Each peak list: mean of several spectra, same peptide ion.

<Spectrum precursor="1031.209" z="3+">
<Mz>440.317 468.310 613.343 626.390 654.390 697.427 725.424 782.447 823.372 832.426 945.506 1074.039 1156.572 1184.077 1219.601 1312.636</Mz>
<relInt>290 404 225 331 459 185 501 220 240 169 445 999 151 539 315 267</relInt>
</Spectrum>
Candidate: IGAILWAGYPGEAGGIAIAQVLFGEHNPGGR 60%
Fragment matches: 823.37 is y8; 1074.04 is y22++; 1184.08 is y24++; 1219.60 is y25++; 1312.64 is y26++; 468.31 is b5; 654.39 is b6; 725.42 is b7; 782.45 is b8; 945.51 is b9; 440.32 is a5; 626.39 is a6; 697.43 is a7

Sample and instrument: Organism: Zea mays. Which fragmentation method? CID.